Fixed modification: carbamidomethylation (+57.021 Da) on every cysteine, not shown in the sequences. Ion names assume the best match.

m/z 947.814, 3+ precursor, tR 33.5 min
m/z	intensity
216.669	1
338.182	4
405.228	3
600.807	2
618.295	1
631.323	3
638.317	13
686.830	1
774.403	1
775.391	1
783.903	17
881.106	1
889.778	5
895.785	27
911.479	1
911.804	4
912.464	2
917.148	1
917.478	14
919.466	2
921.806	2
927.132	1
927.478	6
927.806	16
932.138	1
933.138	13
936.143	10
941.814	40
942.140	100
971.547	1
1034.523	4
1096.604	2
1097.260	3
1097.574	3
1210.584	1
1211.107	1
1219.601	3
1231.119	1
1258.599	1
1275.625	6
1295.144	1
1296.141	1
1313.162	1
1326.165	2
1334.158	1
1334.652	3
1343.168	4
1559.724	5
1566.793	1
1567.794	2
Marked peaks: 405.228 (y3 +VMR); 631.323 (y5 +PE); 1275.625 (y10); 638.317 (y10++); 1034.523 (y18++); 1343.168 (y23++); 618.295 (b5); 774.403 (b6 +R); 1566.793 (b14); 783.903 (b14++); 1334.158 (b23++); 1258.599 (y10-NH3); 686.830 (y11-H2O++); 1334.652 (y23-NH3++); 775.391 (b14-NH3++); 1210.584 (b21-NH3++); 941.814 (precursor-H2O+++); 942.140 (precursor-NH3+++); 1567.794 (b14 M+1)
Sequence: RPSYNRPTAPLTPDQLSCRPEVMR
Reliability: highly likely
Mods: only the fixed ones; Chemical formula: C120H197N39O37S2; Bond coverage: 7 of 23; Organism: Frankia alni; Observed mass: 2840.420 Da; Order not shown by the fragments: P2-N5, P7-D14, Q15-R19, P20-E21, V22-M23

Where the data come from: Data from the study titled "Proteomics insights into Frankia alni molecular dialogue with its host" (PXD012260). The sample is from Frankia alni ACN14a. Sample details: strain: ACN14a. Protease for the digest: trypsin. Note that the instrument was Q Exactive.